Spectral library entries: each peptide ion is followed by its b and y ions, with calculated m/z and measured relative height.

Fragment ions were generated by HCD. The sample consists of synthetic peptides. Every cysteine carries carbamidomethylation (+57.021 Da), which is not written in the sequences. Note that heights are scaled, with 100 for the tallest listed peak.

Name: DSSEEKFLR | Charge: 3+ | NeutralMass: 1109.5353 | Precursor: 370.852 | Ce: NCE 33
Product m/z|rel. int. [%]|assignment
175.119|79|y_1
203.066|7|b_2
282.187|15|y_4^2+
288.203|49|y_2
411.229|3|y_6^2+
435.271|100|y_3
454.745|26|y_7^2+
498.261|7|y_8^2+
563.366|43|y_4
692.409|48|y_5
821.452|10|y_6

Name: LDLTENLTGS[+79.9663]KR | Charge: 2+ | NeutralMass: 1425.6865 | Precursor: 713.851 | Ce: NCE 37
Product m/z|rel. int. [%]|assignment
175.119|100|y_1
229.118|83|b_2
303.214|24|y_2
342.202|20|b_3
443.250|17|b_4
628.281|9|y_5
855.408|10|y_7
1198.583|12|y_10

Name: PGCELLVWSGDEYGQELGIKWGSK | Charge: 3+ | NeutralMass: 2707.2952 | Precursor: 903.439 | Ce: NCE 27
Product m/z|rel. int. [%]|assignment
147.113|8|y_1
155.081|12|b_2
234.145|12|y_2
291.166|23|y_3
315.112|23|b_3
444.155|42|b_4
477.246|38|y_4
557.239|58|b_5
601.830|8|y_11^2+
605.341|42|y_5
670.323|69|b_6
683.362|19|y_12^2+
718.425|8|y_6
747.883|8|y_13^2+
769.391|81|b_7
775.446|38|y_7
833.907|15|y_15^2+
877.423|46|y_16^2+
888.530|35|y_8
955.471|27|b_8
970.463|100|y_17^2+
1017.573|23|y_9
1019.997|58|y_18^2+
1076.539|31|y_19^2+
1133.081|19|y_20^2+
1202.653|23|y_11
1277.618|12|y_22^2+
1306.129|15|y_23^2+
1365.716|12|y_12

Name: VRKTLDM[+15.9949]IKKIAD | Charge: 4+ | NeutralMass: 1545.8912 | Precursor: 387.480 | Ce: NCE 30
Product m/z|rel. int. [%]|assignment
134.045|98|y_1
192.640|10|b_3^2+
200.139|2|b_5^3+
205.082|36|y_2
243.163|23|b_4^2+
256.177|21|b_2
287.682|2|y_5^2+
299.705|8|b_5^2+
318.166|3|y_3
344.224|4|y_6^2+
357.219|29|b_6^2+
384.272|100|b_3
410.585|20|b_10^3+
417.741|22|y_7^2+
430.737|9|b_7^2+
431.248|3|y_11^3+
446.261|29|y_4
448.279|18|b_11^3+
471.959|29|b_12^3+
475.255|58|y_8^2+
483.282|20|y_12^3+
485.319|10|b_4
487.279|5|b_8^2+
531.797|58|y_9^2+
551.326|10|b_9^2+
574.356|35|y_5
582.321|13|y_10^2+
598.404|5|b_5
615.374|11|b_10^2+
687.440|7|y_6
713.430|13|b_6
834.475|3|y_7
860.466|4|b_7
949.502|3|y_8
973.550|3|b_8

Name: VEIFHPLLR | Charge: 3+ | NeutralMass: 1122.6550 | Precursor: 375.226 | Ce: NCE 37
Product m/z|rel. int. [%]|assignment
175.119|20|y_1
229.118|7|b_2
249.674|4|y_4^2+
288.203|5|y_2
318.203|5|y_5^2+
401.287|8|y_3
498.340|100|y_4
635.399|17|y_5
782.467|13|y_6

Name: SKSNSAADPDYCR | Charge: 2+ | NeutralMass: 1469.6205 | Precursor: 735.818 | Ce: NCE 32
Product m/z|rel. int. [%]|assignment
175.119|4|y_1
216.134|24|b_2
303.166|5|b_3
335.150|2|y_2
417.209|3|b_4
498.213|23|y_3
504.241|3|b_5
575.278|2|b_6
613.240|2|y_4
646.315|3|b_7
692.302|6|y_12^2+
710.293|100|y_5
761.342|20|b_8
825.320|13|y_6
896.357|17|y_7
967.394|16|y_8
973.422|3|b_10
1054.426|15|y_9
1168.469|12|y_10
1255.501|38|y_11